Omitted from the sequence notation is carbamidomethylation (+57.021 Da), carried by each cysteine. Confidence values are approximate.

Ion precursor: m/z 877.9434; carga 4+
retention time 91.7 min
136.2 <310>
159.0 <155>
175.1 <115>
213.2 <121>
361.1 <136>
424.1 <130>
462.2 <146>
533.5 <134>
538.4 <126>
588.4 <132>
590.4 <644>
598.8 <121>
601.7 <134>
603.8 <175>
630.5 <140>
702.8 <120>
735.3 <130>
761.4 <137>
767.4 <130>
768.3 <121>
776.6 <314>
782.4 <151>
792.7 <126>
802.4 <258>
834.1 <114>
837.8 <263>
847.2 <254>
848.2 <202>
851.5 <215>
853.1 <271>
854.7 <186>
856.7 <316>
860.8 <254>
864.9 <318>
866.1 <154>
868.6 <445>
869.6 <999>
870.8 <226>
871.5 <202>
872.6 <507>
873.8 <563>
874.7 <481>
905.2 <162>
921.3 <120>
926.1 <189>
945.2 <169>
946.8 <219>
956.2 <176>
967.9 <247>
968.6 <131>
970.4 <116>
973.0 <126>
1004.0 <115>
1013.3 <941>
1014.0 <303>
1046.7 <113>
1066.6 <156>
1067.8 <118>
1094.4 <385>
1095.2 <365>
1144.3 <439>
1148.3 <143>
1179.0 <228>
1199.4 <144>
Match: AGRFENLSLTLVDHALATDYVSEETWGATSVR
How sure: strong
Modified residues: none | Calculated mass: 3507.7270 Da | Backbone bonds with an ion: 11 of 31 | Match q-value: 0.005 | Neutral mass: 3507.744 Da | Order not shown by the fragments: A1-L16, T18-D19, S22-T25, S30-V31
Fragment matches: b16^2 = 869.6, b19^2 = 1013.3, y6 = 590.4, prec-18^4 = 873.8, b21^2 = 1144.3, b20^2 = 1094.4, y7 = 776.6, immonium Y = 136.2, b17^3 = 603.8, b17^2 = 905.2, immonium W = 159.0, y4 = 462.2, y3 = 361.1, y5 = 533.5, b19-18^2 = 1004.0, y1 = 175.1

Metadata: Taxon: Methylorubrum extorquens PA1. Experimental condition: strain: PA1; material: bacterial cells; setting: in planta (Arabidopsis thaliana phyllosphere). Protease: trypsin. Peptides were fragmented with HCD and the spectra were recorded on Orbitrap Fusion. MS2 resolution: low (0.5 m/z tolerance).